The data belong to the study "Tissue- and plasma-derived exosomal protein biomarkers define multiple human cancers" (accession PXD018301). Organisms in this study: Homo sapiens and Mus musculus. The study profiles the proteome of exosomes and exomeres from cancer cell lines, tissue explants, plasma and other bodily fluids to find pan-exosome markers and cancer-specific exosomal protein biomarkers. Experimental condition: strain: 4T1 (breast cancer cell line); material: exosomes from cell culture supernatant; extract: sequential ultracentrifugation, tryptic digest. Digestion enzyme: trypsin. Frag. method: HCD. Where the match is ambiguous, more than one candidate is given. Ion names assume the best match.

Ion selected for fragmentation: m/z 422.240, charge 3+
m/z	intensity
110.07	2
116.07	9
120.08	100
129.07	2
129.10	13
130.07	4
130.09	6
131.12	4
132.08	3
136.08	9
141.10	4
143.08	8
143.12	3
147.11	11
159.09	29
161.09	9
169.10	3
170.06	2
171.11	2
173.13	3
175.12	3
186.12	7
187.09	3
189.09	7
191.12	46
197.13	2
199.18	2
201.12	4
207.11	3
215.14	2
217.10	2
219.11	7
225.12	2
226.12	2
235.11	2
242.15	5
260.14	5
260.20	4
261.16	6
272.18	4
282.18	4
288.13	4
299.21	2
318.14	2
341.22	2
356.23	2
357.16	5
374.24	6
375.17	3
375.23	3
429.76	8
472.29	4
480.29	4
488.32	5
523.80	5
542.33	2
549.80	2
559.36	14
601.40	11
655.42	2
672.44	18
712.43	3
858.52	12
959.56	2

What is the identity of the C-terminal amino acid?
K, that is, lysine.

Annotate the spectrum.
y1	147.11
y2	261.16
y3	374.24
y4	559.36
y5	672.44
y6	858.52
y6^2+	429.76
y7	959.56
y7^2+	480.29
y8^2+	523.80
b2	219.11
y1-H2O	129.10
y1-NH3	130.09
y3-H2O	356.23
y4-NH3	542.33
y5-NH3	655.42
b3-H2O	288.13
a2	191.12
int. ST-CO	161.09
int. ST	189.09
int. FS-CO	207.11
int. FS-H2O	217.10
int. FS	235.11
int. LK(cam)	299.21
int. STW-H2O	357.16
int. STW	375.17
immonium F	120.08
immonium W	159.09

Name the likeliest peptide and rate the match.
AFSTWLK(cam)LNK
Posterior probability: 90%

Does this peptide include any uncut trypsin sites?
No site was missed.

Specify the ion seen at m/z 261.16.
The ion y2 accounts for m/z 261.16: the last 2 residues (NK), charge 1+.

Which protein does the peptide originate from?
Moesin (Msn, P26041, Mus musculus), residues 54 to 63.

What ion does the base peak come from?
At m/z 120.08 the ion is immonium F, which denotes the immonium ion of phenylalanine.